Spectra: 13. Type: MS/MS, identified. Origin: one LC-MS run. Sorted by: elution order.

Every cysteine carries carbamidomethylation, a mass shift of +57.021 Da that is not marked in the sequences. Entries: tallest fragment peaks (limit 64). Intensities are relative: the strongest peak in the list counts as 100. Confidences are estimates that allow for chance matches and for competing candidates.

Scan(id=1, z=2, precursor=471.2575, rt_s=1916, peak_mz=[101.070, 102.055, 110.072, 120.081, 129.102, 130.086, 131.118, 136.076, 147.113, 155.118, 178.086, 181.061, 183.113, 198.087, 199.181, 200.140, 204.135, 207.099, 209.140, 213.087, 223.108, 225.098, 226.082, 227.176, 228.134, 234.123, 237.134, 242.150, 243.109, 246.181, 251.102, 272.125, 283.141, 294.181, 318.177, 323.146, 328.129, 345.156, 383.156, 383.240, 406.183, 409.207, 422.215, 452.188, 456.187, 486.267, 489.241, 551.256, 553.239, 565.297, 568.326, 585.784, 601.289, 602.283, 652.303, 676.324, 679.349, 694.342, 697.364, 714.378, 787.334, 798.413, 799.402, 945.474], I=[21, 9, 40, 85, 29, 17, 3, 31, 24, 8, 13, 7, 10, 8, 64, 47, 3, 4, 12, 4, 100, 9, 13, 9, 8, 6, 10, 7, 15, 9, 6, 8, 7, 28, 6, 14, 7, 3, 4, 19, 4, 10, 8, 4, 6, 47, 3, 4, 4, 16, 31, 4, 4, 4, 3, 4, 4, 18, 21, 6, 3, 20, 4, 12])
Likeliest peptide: NLLDPANGK
Match confidence: 99%
Chemical formula: C40H68N12O14 | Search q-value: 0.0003
Annotated peaks: 200.14: a2+, 486.27: y5+, 129.10: y1-H2O+, 147.11: y1+, 130.09: y1-NH3+, 228.13: b2+, 714.38: y7+, 318.18: y3+, 601.29: y6+, 204.14: y2+
Probable co-eluting peptide: LIQNFTEGQHVK (3+), giving 227.18: b2+, 246.18: y2+, 383.24: y3+, 697.36: y6+, 798.41: y7+, 945.47: y8+

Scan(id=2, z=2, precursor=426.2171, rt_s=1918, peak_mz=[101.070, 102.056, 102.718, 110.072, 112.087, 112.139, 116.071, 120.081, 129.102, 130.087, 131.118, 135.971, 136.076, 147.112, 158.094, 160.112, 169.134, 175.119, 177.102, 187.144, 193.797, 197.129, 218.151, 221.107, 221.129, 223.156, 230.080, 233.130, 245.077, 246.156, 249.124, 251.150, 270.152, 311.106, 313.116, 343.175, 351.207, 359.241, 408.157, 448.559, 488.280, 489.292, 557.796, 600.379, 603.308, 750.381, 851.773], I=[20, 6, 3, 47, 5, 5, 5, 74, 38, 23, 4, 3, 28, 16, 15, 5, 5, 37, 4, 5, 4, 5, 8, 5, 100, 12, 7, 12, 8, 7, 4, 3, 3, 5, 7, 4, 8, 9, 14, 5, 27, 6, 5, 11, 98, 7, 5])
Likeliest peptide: TFDELAR
Match confidence: 99%
Chemical formula: C37H58N10O13 | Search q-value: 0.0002
Annotated peaks: 221.13: a2+, 603.31: y5+, 120.08: imm(F), 175.12: y1+, 488.28: y4+, 158.09: y1-NH3+, 359.24: y3+, 245.08: internal DE, 246.16: y2+, 750.38: y6+, 102.06: imm(E), 112.09: imm(R-NH3), 249.12: b2+

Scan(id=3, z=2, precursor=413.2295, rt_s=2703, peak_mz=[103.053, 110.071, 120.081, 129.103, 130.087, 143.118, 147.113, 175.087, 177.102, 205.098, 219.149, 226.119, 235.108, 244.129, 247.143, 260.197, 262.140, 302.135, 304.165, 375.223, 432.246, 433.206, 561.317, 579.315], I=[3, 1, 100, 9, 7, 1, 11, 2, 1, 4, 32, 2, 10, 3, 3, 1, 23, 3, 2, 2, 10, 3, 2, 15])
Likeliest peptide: FVFGIDK
Match confidence: 99%
Chemical formula: C41H60N8O10 | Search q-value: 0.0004
Annotated peaks: 120.08: imm(F), 219.15: a2+, 262.14: y2+, 579.32: y5+, 147.11: y1+, 432.25: y4+, 129.10: y1-H2O+, 130.09: y1-NH3+, 205.10: internal FG, 433.21: internal FGID, 247.14: b2+, 244.13: y2-H2O+, 375.22: y3+, 304.17: internal VFG, 177.10: internal FG-CO

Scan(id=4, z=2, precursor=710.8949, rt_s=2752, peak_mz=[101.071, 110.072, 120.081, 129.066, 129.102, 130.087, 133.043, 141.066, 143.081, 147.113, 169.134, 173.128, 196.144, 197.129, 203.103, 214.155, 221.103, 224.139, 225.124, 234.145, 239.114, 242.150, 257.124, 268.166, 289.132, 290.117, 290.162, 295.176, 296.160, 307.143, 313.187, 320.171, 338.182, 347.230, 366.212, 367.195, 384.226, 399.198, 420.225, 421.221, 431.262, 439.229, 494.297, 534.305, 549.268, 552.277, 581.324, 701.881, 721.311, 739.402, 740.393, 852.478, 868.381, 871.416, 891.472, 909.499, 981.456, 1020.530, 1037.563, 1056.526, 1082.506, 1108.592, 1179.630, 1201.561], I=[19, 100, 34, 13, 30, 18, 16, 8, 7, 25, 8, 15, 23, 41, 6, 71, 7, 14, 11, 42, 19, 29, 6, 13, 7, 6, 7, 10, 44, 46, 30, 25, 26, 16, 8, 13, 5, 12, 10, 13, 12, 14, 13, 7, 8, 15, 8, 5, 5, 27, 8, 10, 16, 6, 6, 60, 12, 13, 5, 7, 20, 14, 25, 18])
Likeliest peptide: QLAAQGLGTSFISK
Match confidence: 99%
Chemical formula: C63H105N17O20 | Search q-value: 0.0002
Annotated peaks: 214.16: a2+, 909.50: y9+, 296.16: b3-NH3+, 234.15: y2+, 120.08: imm(F), 313.19: b3+, 129.10: y1-H2O+, 242.15: b2+, 739.40: b8+, 147.11: y1+, 1179.63: y12+, 101.07: a1+, 130.09: y1-NH3+, 347.23: y3+, 552.28: b6-NH3+, 1108.59: y11+, 224.14: b2-H2O+, 367.20: b4-NH3+, 1020.53: y10-NH3+, 494.30: y4+, 225.12: b2-NH3+, 295.18: b3-H2O+, 852.48: y8+, 581.32: y5+, 366.21: b4-H2O+, 143.08: internal AA, 257.12: internal AQG, 1037.56: y10+, 384.23: b4+, 701.88: precursor-H2O++
Probable co-eluting peptide: SLHTLFGDELCK (2+), giving 307.14: y2+, 338.18: b3+, 420.23: y3+, 439.23: b4+, 549.27: y4+, 868.38: y7+

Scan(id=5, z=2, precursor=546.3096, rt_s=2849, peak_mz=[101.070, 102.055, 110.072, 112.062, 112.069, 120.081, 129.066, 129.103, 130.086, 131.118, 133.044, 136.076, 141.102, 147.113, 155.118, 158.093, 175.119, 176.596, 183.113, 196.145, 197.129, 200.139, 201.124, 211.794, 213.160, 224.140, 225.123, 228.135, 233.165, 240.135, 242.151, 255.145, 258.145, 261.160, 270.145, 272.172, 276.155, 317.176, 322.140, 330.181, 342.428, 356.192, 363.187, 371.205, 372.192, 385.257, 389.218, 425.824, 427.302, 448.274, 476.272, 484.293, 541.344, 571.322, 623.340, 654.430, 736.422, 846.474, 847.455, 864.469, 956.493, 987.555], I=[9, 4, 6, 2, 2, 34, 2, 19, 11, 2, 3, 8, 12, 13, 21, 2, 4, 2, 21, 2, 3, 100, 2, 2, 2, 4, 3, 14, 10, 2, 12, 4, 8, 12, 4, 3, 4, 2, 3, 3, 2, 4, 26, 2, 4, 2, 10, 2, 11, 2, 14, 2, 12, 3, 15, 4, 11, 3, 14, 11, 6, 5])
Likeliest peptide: NIQLFLSEK
Match confidence: 99%
Chemical formula: C50H82N12O15 | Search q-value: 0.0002
Annotated peaks: 200.14: a2+, 120.08: imm(F), 363.19: y3+, 183.11: internal LS-H2O, 129.10: y1-H2O+, 623.34: y5+, 847.46: y7-NH3+, 476.27: y4+, 228.14: b2+, 147.11: y1+, 242.15: internal IQ, 261.16: internal LF, 130.09: y1-NH3+, 864.47: y7+, 736.42: y6+, 233.17: internal LF-CO, 389.22: internal QLF, 101.07: imm(Q), 258.15: y2-H2O+, 102.06: imm(E), 356.19: b3+, 276.16: y2+, 846.47: y7-H2O+, 201.12: internal LS

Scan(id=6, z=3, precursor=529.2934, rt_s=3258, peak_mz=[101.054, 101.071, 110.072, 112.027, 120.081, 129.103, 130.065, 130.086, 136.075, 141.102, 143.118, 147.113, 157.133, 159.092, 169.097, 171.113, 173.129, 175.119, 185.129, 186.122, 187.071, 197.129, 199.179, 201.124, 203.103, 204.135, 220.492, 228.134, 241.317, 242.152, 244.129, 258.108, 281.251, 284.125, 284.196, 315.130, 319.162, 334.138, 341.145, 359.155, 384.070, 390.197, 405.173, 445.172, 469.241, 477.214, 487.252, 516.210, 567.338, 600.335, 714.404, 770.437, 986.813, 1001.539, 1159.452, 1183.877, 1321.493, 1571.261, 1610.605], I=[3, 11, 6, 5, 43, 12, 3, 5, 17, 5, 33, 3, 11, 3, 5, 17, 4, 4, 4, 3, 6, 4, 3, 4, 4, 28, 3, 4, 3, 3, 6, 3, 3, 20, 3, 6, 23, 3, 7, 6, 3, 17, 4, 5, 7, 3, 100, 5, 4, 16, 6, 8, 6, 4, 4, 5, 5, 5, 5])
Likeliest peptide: AVQGEFAIGIIPADGK
Match confidence: 99%
Chemical formula: C72H116N18O22 | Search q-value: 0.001
Annotated peaks: 487.25: y5+, 120.08: imm(F), 143.12: a2+, 204.14: y2+, 319.16: y3+, 284.13: internal PAD, 171.11: b2+, 390.20: y4+, 600.34: y6+, 129.10: y1-H2O+, 101.07: imm(Q), 157.13: internal AI-CO, 770.44: y8+, 469.24: y5-H2O+, 341.15: internal PADG, 244.13: y5++, 187.07: internal GE, 315.13: internal QGE, 169.10: internal PA, 130.09: y1-NH3+, 141.10: internal PA-CO, 185.13: internal AI, 228.13: internal VQ, 147.11: y1+, 284.20: internal IGI, 334.14: internal GEF, 242.15: internal AIG, 186.12: y2-H2O+

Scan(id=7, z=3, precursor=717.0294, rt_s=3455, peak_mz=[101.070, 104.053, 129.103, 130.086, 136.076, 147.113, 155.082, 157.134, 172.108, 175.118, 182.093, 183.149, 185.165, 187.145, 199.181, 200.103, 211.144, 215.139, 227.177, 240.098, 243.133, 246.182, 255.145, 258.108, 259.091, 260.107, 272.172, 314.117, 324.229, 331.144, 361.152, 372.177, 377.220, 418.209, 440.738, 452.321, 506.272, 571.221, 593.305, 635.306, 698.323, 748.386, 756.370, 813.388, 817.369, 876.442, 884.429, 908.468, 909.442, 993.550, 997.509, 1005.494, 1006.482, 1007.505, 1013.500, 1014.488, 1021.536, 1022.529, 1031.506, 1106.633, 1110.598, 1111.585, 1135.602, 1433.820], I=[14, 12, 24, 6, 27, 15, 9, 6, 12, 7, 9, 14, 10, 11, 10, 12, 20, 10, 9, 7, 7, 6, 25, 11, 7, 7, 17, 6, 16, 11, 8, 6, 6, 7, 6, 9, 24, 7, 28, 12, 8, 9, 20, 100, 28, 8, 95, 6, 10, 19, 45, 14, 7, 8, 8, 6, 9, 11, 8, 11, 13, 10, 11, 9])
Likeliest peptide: KDSVTGNDLTIEQIEEMVK
Match confidence: 99%
Chemical formula: C90H153N23O35S | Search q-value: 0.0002
Annotated peaks: 817.37: b8+, 129.10: y1-H2O+, 506.27: y4+, 147.11: y1+, 101.07: imm(Q), 1005.49: y8+, 635.31: y5+, 104.05: imm(M), 748.39: y6+, 876.44: y7+, 1013.50: b10-H2O+, 1031.51: b10+, 246.18: y2+, 377.22: y3+, 1014.49: b10-NH3+, 130.09: y1-NH3+
Probable co-eluting peptide: QAMQEKPLILLAGYSAYPR (3+), giving 175.12: y1+, 200.10: b2+, 272.17: y2+, 331.14: b3+, 593.31: y5+, 756.37: y6+, 813.39: b7+, 884.43: y8+, 997.51: y9+, 1110.60: y10+, 1433.82: y13+

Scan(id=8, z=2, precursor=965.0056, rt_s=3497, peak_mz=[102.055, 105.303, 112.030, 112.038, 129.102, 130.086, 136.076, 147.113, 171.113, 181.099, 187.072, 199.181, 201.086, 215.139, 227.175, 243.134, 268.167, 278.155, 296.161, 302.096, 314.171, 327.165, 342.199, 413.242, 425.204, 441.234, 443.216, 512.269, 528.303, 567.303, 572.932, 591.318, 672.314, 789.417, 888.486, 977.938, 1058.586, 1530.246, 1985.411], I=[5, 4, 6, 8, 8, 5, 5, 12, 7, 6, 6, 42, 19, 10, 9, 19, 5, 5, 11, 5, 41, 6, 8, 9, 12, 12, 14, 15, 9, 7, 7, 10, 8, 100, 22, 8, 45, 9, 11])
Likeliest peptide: LIGSDGEQAGIVPTLEAMK
Match confidence: 90%
Chemical formula: C83H141N21O29S | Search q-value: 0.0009
Annotated peaks: 789.42: y7+, 1058.59: y10+, 199.18: a2+, 314.17: internal LEA, 888.49: y8+, 201.09: internal EA, 243.13: internal LE, 512.27: internal PTLEA, 147.11: y1+, 441.23: internal PTLE, 296.16: internal LEA-H2O, 591.32: y5+, 215.14: internal TL, 227.18: b2+, 672.31: b7+, 129.10: y1-H2O+, 171.11: internal IG, 187.07: internal GE, 278.16: y2+, 302.10: internal DGE, 102.06: imm(E), 130.09: y1-NH3+

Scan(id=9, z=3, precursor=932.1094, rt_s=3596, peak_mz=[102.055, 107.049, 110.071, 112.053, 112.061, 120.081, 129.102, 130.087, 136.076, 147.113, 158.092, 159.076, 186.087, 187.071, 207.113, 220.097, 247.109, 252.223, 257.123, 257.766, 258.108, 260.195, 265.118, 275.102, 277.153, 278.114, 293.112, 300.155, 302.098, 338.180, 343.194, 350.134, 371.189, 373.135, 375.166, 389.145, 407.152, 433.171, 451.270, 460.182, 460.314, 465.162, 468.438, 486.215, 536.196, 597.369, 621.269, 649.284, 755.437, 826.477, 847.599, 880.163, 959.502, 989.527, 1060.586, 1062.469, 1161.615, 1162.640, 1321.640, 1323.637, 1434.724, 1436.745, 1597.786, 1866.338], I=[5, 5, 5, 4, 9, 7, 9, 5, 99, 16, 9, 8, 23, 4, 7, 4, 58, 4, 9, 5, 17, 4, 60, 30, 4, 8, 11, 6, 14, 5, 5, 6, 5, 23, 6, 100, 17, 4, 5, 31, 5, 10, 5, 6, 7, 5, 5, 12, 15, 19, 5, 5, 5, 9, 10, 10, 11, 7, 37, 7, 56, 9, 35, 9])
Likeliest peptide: EYNAAYDADALYLCTAYAGTHSLIK
Match confidence: 99%
Chemical formula: C125H184N30O41S | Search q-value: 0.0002
Annotated peaks: 389.15: b3-H2O+, 136.08: imm(Y), 265.12: a2+, 1434.72: y13+, 1321.64: y12+, 1597.79: y14+, 460.18: b4-H2O+, 275.10: b2-H2O+, 186.09: internal NA, 373.14: internal DADA, 826.48: y8+, 258.11: internal ADA, 407.15: b3+, 147.11: y1+, 755.44: y7+, 302.10: internal DAD, 1161.62: y11+, 293.11: b2+, 1060.59: y10+, 465.16: internal YDAD, 257.12: internal NAA, 989.53: y9+, 158.09: internal NA-CO, 129.10: y1-H2O+, 278.11: internal YN, 159.08: internal GT, 375.17: internal LCT, 350.13: internal AYD, 300.16: internal DAL, 102.06: a1+, 338.18: internal HSL, 130.09: y1-NH3+, 371.19: internal ADAL, 460.31: y4+, 110.07: imm(H), 597.37: y5+, 187.07: internal DA, 260.20: y2+, 277.15: internal LY

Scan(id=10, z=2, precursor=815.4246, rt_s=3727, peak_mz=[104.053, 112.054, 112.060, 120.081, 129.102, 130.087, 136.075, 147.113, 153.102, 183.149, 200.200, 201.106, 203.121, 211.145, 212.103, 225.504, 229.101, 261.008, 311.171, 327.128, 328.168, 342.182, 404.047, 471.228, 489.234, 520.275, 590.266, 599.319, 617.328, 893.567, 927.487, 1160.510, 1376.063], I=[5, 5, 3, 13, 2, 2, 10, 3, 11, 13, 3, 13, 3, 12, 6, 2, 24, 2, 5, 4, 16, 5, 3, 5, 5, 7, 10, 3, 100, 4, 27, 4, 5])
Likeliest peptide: IPMVFDPNVPPFEK
Match confidence: 90%
Chemical formula: C78H116N16O20S | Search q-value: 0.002
Annotated peaks: 617.33: y5+, 927.49: y8+, 229.10: internal PM, 328.17: internal PMV, 120.08: imm(F), 183.15: a2+, 201.11: internal PM-CO, 211.15: b2+, 590.27: internal PMVFD, 520.28: y4+, 212.10: internal PN, 342.18: b3+, 104.05: imm(M), 311.17: internal PNV, 327.13: internal DPN, 599.32: y5-H2O+, 147.11: y1+, 129.10: y1-H2O+, 130.09: y1-NH3+

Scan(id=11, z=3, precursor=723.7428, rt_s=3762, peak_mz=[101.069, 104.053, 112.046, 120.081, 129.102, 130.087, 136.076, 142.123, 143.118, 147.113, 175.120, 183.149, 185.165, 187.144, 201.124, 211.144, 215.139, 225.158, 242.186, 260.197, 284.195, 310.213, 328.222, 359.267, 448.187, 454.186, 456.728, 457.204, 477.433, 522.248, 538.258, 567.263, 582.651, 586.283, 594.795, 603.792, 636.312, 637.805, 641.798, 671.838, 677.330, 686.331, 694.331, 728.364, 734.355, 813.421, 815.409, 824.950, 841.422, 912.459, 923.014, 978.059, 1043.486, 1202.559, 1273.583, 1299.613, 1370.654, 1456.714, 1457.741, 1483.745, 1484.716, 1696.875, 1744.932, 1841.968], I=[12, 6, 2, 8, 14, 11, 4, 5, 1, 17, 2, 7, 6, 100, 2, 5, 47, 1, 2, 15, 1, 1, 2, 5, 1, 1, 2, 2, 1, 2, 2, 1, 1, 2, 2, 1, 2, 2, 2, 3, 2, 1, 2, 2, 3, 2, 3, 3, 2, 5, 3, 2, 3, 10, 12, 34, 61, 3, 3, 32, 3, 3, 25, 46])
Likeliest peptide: TILPPFDRDLAMQQALVLK
Match confidence: 90%
Chemical formula: C99H165N25O27S | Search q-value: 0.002
Annotated peaks: 187.14: a2+, 215.14: b2+, 1841.97: y16+, 1744.93: y15+, 147.11: y1+, 260.20: y2+, 129.10: y1-H2O+, 101.07: imm(Q), 130.09: y1-NH3+, 120.08: imm(F), 183.15: internal LP-CO, 104.05: imm(M), 211.14: internal LP, 359.27: y3+, 978.06: y17++, 242.19: y2-H2O+, 328.22: b3+, 310.21: b3-H2O+, 284.20: internal ALV

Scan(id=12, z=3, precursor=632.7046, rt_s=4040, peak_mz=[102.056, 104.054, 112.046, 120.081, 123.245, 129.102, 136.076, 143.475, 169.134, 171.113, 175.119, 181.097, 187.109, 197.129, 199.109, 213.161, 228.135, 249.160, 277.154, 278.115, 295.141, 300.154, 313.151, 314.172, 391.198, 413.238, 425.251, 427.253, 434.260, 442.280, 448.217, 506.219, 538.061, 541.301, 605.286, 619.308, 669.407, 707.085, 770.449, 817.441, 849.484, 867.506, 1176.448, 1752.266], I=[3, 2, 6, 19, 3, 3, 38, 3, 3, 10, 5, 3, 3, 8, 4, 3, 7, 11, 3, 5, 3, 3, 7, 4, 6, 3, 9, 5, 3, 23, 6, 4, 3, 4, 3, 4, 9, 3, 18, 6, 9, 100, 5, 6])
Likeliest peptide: IYNLDVVVIPTNLPVAR
Match confidence: 99%
Chemical formula: C88H146N22O24 | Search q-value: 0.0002
Annotated peaks: 867.51: y8+, 136.08: imm(Y), 442.28: y4+, 770.45: y7+, 249.16: a2+, 171.11: internal VA, 669.41: y6+, 425.25: y4-NH3+, 849.48: y8-H2O+, 197.13: internal PV, 313.15: internal PTN, 228.14: internal NL, 391.20: b3+, 817.44: b7+, 278.12: internal YN, 175.12: y1+, 427.25: internal LDVV, 619.31: b5+, 199.11: internal PT, 314.17: internal DVV, 413.24: internal DVVV, 169.13: internal PV-CO, 295.14: internal PTN-H2O, 434.26: y8++, 277.15: b2+, 181.10: internal PT-H2O, 213.16: internal VI

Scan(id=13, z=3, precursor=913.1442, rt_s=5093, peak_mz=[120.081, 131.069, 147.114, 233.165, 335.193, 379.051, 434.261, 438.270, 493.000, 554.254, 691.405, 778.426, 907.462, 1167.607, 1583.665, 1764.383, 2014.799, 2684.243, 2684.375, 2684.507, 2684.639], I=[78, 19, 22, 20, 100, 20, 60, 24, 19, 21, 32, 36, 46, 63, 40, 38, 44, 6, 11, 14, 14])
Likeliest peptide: DNPGGLITSSIEVSSIFLESGTVVSTK
Match confidence: 90%
Chemical formula: C119H197N29O44 | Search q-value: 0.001
Annotated peaks: 335.19: y3+, 120.08: imm(F), 1167.61: y11+, 434.26: y4+, 907.46: y9+, 778.43: y8+, 691.41: y7+, 438.27: internal PGGLI, 147.11: y1+, 554.25: b6+

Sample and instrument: The sample: organism: Treponema pedis; material: cell pellet. The peptides come from proteins digested with trypsin. Spectra from Q Exactive.